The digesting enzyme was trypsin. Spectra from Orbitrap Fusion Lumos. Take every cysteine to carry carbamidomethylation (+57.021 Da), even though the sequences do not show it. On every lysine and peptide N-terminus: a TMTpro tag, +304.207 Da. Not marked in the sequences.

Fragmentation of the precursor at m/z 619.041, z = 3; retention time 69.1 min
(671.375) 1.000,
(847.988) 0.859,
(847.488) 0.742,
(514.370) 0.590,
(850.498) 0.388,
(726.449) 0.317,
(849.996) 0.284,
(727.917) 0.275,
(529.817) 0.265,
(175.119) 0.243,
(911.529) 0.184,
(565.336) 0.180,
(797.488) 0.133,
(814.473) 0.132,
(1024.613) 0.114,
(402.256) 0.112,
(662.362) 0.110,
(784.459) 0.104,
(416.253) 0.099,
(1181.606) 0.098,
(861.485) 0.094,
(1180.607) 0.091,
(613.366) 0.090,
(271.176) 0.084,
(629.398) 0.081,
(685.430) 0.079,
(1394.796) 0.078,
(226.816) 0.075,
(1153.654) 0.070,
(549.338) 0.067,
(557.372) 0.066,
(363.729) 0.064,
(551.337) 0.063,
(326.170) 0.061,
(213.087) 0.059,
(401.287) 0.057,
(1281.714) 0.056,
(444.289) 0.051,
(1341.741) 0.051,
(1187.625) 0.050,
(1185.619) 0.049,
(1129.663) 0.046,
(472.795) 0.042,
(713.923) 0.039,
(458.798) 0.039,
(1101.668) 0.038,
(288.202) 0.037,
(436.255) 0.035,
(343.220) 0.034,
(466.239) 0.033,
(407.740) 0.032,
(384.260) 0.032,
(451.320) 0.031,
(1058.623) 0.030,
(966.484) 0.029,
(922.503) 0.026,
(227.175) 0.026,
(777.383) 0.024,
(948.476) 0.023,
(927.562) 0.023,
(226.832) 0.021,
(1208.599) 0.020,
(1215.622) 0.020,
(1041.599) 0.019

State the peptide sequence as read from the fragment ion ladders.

The neutral mass is 1854.101 Da for the 3+ precursor at m/z 619.041.

y ladder (C-terminus first), start = water + proton (19.018):
y1 175.119: +156.101 = R
y2 288.202: +113.083 = L/I
y3 401.287: +113.085 = L/I
y4 514.370: +113.083 = L/I
y5 629.398: +115.028 = D
y6 726.449: +97.051 = P
y7 797.488: +71.039 = A
y8 911.529: +114.041 = N
y9 1024.613: +113.084 = L/I
y10 1153.654: +129.041 = E
y11 1281.714: +128.060 = Q
y12 1394.796: +113.082 = L/I
The last y ion falls 460.31 short of MH+, which corresponds to R with the terminal +304.21

b series, reading in from the N-terminus, initial value a proton (1.007):
b 1058.623: +1057.616 = a stretch of undetermined residues
b 1129.663: +71.040 = A
b 1341.741: +212.078 = a gap that may be D + P (this step gives no order)

It matches RLQELNAPDIIIR, which is 1854.101 Da by calculation. These steps cannot tell L from I.

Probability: 0.99
Assigned peaks: 175.119 (y1) | 213.087 (internal PD) | 227.175 (internal II) | 271.176 (y2-NH3) | 288.202 (y2) | 326.170 (internal PDI) | 343.220 (b3-NH3^2) | 363.729 (y6^2) | 384.260 (y3-NH3) | 401.287 (y3) | 407.740 (b4-NH3^2) | 416.253 (b4^2) | 472.795 (b5^2) | 514.370 (y4) | 529.817 (b6^2) | 557.372 (b2-NH3) | 565.336 (b7^2) | 613.366 (prec-NH3^3) | 629.398 (y5) | 671.375 (b9^2) | 685.430 (b3-NH3) | 726.449 (y6) | 727.917 (b10^2) | 784.459 (b11^2) | 797.488 (y7) | 814.473 (b4-NH3) | 911.529 (y8) | 927.562 (b5-NH3) | 1024.613 (y9) | 1041.599 (b6-NH3) | 1058.623 (b6) | 1101.668 (a7) | 1129.663 (b7) | 1153.654 (y10) | 1281.714 (y11) | 1341.741 (b9) | 1394.796 (y12)